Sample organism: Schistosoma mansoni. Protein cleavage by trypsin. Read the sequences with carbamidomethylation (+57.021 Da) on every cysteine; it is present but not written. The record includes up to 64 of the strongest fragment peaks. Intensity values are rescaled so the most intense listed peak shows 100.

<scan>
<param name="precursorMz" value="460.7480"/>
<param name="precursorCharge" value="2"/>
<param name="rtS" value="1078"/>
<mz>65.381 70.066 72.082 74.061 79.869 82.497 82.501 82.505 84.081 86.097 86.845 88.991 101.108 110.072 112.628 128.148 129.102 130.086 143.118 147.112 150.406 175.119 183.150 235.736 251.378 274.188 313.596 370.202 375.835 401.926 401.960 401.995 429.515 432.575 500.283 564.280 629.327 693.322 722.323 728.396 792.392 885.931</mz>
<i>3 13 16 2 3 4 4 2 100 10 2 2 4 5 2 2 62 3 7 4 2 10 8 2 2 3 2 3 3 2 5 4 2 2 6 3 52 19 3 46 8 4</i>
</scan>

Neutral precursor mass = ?
Subtract 1.00728 from the m/z and multiply the result by 2: 919.481 Da.

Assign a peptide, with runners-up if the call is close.
1) KVEELM[+15.9949]R | 99%

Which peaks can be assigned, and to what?
72.082  immonium V
84.081  immonium K-NH3
86.097  immonium L/I
101.108  a1
175.119  y1
500.283  y4-CH4SO
564.280  y4
629.327  y5-CH4SO
693.322  y5
728.396  y6-CH4SO
792.392  y6

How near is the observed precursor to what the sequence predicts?
The calculated m/z equals 460.7471; accordingly, the error equals +1.9 ppm.

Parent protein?
RGS domain-containing protein (G4LX25), residues 140 to 146.